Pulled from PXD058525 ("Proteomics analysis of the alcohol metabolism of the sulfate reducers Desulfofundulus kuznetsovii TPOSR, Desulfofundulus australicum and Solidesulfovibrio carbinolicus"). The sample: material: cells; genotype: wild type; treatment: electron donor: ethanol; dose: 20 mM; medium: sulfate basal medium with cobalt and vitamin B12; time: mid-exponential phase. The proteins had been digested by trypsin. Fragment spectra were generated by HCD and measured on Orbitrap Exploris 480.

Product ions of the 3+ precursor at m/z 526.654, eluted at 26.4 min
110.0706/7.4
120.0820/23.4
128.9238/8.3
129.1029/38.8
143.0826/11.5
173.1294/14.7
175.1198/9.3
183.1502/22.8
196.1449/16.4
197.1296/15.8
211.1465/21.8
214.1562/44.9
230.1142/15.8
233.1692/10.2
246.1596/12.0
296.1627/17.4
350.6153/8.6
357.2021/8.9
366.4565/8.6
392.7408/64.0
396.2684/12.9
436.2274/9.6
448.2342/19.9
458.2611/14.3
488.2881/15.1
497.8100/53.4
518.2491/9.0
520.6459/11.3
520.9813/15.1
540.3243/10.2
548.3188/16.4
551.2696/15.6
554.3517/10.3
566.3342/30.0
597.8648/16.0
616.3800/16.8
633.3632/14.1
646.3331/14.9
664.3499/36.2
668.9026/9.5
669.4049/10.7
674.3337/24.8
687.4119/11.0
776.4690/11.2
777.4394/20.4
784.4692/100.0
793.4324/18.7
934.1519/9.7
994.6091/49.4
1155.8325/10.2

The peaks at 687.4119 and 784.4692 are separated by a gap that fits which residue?
The observed gap, 97.0573, agrees with the residue mass of proline (P), 97.0528.

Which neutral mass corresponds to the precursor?
Taking the proton mass 1.00728 off the m/z and then multiplying by 3 gives 1576.940 Da.

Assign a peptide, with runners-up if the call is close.
#1 QIAASLPLPAKLEAR - 99%

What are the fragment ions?
AA internal (143.0826); y1 (175.1198); LP-CO internal (183.1502); LP internal (211.1465); a2 (214.1562); AAS internal (230.1142); y2 (246.1596); b3-NH3 (296.1627); y7^2 (392.7408); y4 (488.2881); y9^2 (497.8100); precursor-H2O^3 (520.6459); precursor-NH3^3 (520.9813); y10^2 (554.3517); b6-H2O (566.3342); y11^2 (597.8648); y5 (616.3800); y13^2 (668.9026); y6-H2O (669.4049); y6 (687.4119); b8-H2O (776.4690); y7 (784.4692); y9 (994.6091)

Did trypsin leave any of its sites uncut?
1 missed: after K11.

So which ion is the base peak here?
The ion y7 accounts for m/z 784.4692: the last 7 residues (PAKLEAR), charge 1+.

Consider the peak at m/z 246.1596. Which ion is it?
The ion y2 accounts for m/z 246.1596: the last 2 residues (AR), charge 1+.